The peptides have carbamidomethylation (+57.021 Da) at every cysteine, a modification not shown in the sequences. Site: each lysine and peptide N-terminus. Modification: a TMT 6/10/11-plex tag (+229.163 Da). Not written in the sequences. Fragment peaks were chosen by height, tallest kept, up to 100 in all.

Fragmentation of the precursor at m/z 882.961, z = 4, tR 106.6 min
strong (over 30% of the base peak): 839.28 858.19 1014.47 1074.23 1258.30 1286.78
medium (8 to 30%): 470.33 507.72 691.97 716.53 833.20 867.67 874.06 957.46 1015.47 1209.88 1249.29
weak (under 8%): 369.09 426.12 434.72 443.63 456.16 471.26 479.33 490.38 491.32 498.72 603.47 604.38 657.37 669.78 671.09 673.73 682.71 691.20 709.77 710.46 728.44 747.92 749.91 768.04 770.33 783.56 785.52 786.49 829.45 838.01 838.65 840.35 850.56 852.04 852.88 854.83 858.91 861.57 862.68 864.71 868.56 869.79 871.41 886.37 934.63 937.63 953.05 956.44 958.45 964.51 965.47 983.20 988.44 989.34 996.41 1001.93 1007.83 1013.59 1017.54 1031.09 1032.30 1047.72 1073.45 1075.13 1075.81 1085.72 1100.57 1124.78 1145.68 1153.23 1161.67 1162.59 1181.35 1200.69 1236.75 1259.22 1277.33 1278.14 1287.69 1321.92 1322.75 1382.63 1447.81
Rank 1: no reliable match
Measured neutral mass: 3527.815 Da

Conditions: In terms of species, the sample is from Homo sapiens. Proteins were proteolysed with trypsin. Recorded with CID fragmentation (instrument: Orbitrap Fusion). Fragment m/z values are accurate only to about 0.5.